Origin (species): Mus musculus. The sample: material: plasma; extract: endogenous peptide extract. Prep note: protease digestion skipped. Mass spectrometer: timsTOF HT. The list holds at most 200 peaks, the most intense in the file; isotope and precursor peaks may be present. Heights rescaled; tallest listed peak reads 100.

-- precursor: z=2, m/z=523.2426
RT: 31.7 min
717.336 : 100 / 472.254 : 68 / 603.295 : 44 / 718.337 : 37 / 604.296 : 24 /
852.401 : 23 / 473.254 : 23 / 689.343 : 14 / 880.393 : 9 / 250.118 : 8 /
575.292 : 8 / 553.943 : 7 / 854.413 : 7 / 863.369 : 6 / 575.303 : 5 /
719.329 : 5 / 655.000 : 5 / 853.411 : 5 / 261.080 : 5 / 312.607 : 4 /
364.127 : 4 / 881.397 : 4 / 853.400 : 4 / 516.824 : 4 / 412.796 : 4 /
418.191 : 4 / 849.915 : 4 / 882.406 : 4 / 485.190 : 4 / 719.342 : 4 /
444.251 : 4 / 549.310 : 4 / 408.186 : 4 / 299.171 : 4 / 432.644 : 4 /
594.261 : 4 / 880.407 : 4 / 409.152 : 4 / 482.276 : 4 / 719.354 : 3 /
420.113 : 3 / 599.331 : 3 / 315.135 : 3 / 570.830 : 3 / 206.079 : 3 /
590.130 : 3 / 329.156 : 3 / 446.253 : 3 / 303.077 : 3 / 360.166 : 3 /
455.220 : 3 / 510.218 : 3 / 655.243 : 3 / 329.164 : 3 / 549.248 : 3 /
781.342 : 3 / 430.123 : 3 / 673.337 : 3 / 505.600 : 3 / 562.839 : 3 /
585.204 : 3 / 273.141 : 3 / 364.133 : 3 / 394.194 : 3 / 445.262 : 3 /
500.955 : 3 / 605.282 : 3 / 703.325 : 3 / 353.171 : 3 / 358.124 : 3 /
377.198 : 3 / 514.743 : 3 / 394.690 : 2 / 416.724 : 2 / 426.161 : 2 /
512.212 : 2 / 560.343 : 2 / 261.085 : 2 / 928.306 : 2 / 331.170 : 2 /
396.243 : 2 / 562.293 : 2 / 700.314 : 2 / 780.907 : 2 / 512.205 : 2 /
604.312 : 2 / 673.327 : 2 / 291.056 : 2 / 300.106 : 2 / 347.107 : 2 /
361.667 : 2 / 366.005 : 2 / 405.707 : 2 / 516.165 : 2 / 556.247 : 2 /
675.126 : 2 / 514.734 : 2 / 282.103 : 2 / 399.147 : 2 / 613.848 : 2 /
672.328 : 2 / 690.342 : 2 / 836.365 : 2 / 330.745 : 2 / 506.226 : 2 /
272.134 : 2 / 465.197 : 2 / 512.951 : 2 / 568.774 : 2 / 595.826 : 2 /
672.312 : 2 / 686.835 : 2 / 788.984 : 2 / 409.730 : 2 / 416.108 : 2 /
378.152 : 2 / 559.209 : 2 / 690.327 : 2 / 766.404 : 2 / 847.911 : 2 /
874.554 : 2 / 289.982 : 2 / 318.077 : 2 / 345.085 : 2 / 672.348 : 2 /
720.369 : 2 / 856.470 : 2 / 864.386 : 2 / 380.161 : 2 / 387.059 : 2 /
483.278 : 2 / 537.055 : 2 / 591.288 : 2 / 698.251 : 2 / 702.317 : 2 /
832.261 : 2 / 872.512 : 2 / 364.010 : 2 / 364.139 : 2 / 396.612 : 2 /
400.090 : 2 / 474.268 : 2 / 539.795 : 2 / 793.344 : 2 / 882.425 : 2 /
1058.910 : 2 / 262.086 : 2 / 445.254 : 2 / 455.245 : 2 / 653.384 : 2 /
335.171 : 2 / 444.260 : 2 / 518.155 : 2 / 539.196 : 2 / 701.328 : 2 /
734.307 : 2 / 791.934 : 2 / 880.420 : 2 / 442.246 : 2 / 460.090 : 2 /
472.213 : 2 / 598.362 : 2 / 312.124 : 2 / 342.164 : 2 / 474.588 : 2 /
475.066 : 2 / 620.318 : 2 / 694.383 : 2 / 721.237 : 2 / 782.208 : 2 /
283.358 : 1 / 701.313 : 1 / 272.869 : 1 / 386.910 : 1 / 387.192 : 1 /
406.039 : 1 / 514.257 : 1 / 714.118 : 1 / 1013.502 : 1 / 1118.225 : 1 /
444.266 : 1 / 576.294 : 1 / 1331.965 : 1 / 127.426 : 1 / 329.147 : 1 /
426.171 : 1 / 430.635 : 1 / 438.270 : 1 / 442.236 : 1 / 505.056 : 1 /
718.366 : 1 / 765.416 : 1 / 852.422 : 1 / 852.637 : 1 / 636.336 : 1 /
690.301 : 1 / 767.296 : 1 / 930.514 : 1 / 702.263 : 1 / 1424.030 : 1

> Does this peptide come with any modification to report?
The answer is no.

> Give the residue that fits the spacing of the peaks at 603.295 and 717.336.
The peaks are 114.041 apart, matching asparagine (N) with residue mass 114.043.

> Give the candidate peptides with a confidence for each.
RDSIMNYF, 95%

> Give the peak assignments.
- b2, 272.13
- y2, 329.16
- a3, 331.17
- int(MNY), 409.15
- y3-NH3, 426.16
- a4, 444.26
- b4-NH3, 455.22
- b4, 472.25
- b4 M+1, 473.25
- precursor-NH3 2+, 514.73
- a5, 575.30
- b5, 603.30
- b5 M+1, 604.30
- a6, 689.34
- a6 M+1, 690.34
- b6-NH3, 700.31
- b6-NH3 M+1, 701.31
- b6, 717.34
- b6 M+1, 718.34
- b6 M+2, 719.34
- a7, 852.40
- a7 M+1, 853.40
- b7-NH3, 863.37
- b7, 880.39
- b7 M+1, 881.40
- b7 M+2, 882.41

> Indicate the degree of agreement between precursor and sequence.
The theoretical value, m/z 523.2422, yields a relative error of +0.7 ppm.

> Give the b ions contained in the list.
b2, b4, b5, b6 and b7.

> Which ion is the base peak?
What appears at m/z 717.336 is b6, namely the first 6 residues (RDSIMN), charge 1+.